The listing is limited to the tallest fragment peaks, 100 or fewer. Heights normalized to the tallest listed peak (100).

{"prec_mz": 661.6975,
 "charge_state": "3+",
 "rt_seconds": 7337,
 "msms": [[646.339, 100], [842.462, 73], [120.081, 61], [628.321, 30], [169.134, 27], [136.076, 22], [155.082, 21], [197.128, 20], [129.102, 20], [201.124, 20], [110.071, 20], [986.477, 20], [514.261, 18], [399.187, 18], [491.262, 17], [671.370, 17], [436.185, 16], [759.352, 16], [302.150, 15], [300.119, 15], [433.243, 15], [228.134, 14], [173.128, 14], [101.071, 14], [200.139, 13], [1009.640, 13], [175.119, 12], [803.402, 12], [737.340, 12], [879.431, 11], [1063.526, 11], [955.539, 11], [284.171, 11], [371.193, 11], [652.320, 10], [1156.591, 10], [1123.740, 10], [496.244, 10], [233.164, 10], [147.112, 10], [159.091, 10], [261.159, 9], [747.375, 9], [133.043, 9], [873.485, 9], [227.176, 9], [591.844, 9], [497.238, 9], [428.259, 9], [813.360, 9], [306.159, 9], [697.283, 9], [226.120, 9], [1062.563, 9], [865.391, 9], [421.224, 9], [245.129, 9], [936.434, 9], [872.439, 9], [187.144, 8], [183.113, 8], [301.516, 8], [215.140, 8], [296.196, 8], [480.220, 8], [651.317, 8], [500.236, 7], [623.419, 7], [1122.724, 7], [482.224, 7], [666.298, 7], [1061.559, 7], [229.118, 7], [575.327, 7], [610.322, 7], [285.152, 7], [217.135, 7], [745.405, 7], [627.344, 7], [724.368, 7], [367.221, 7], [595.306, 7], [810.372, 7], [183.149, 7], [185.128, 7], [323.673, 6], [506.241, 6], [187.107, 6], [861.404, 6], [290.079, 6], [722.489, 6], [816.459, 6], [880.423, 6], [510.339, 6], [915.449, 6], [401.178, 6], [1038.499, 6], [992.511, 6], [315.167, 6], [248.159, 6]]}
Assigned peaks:
  101.071 imm(Q)
  129.102 y1-H2O
  147.112 y1
  248.159 y2
  300.119 int(PSD)
  315.167 int(LNS)
  323.673 y6++
  399.187 int(VPSD)
  401.178 b4
  497.238 b5-NH3
  500.236 int(PSDVT)
  514.261 b5
  595.306 int(PVPSDV)
  610.322 b6-NH3
  627.344 b6
  646.339 y6
  745.405 y7
  842.462 y8
  915.449 b9
  955.539 y9
ID: SAQNLLNSSILPVPSDVTK (99%)
PTMs: none | Formula: C86H147N23O30 | Calculated monoisotopic mass: 1982.0684 Da | Intensity explained: 28% | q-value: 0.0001
Likely interfering peptide: VTLSSLVLLIHK, charge 2, m/z 661.92; its peaks: b2 201.124, y2 284.171, y4 510.339, y5 623.419, y6 722.489, y9 1009.640, y10 1122.724

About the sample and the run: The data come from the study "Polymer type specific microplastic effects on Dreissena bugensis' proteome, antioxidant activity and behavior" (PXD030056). Species: Dreissena rostriformis bugensis. Sample details: material: digestive gland. Proteolysis: trypsin. Mass spectrometer: Q Exactive HF-X.